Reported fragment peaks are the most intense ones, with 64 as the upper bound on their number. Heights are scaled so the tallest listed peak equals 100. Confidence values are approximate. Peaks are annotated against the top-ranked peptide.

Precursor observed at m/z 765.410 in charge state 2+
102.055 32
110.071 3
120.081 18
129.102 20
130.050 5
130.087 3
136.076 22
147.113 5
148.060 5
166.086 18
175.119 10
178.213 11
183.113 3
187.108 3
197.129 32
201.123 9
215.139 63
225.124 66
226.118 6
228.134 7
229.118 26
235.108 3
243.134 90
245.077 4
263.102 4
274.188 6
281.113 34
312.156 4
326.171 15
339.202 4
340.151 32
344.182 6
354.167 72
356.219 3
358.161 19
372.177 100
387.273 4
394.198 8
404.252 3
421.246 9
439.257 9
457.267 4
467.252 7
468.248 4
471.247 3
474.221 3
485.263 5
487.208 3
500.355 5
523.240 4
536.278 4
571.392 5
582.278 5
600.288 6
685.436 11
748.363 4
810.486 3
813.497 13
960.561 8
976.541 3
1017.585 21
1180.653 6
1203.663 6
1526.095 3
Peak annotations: 175.119 -> y1 +R; 274.188 -> y2 +V; 387.273 -> y3 +L; 500.355 -> y4 +L; 243.134 -> b2 +EL; 358.161 -> b3 +D; 471.247 -> b4 +L; 225.124 -> b2-H2O; 340.151 -> b3-H2O; 102.055 -> a1; 215.139 -> a2; 356.219 -> internal-ELL
Leading candidate: ELDLSIN(+0.98)DELLVR
Certainty: fairly confident, 85%
Lower-ranked matches: ELDLSINDELLVR with an M+1 precursor (doubtful, 10%)
Modifications: deamidation on N7
Calculated mass: 1528.7985 Da
Share of listed intensity explained: 36%
Backbone bonds with an ion: 7 of 12
Precursor neutral mass: 1528.805 Da

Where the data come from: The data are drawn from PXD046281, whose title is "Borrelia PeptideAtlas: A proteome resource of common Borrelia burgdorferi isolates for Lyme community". The sample material stems from Borreliella burgdorferi. Conditions of this sample: run type: fraction series; strain: B31-5A4; extract: total proteome, high pH reversed-phase fractionation; fraction: fraction 9.